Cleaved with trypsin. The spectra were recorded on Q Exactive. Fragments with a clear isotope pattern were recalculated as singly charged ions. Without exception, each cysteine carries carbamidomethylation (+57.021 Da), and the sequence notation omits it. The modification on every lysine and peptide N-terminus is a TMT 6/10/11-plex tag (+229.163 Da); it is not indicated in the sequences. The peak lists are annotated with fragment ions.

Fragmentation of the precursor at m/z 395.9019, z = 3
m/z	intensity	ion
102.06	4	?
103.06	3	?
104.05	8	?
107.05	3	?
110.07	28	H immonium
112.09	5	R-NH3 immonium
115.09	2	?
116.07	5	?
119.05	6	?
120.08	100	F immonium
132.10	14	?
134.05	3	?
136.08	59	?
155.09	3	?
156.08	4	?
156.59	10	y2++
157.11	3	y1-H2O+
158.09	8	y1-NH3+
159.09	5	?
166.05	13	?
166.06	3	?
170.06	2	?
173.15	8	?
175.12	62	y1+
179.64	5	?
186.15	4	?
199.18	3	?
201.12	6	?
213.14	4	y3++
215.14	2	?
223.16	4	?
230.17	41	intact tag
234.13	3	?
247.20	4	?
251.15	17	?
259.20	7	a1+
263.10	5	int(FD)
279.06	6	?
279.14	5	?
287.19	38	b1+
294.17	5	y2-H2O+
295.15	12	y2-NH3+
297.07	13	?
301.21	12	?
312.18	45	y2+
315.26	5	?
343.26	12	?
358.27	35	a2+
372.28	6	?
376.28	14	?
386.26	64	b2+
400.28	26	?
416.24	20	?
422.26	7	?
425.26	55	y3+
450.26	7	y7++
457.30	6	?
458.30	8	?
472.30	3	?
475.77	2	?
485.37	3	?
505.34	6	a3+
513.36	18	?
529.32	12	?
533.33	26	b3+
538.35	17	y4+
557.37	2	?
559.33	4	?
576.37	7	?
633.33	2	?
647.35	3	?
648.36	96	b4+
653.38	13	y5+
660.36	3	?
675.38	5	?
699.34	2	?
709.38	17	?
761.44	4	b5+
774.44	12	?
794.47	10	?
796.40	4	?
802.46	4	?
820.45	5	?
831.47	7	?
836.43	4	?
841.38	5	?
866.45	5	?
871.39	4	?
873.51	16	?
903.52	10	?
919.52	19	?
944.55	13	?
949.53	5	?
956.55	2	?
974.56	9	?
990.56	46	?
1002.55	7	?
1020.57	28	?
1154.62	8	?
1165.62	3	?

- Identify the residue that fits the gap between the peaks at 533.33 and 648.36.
  The match is aspartate (D): gap 115.03, residue mass 115.03.

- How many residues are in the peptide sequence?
  It has 8 residues.

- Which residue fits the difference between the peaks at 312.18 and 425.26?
  The gap amounts to 113.08; the matching residue is leucine or isoleucine (L/I) at residue mass 113.08.

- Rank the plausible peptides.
    GVFDILHR, almost certain, 99%

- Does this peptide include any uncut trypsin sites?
  No missed cleavages.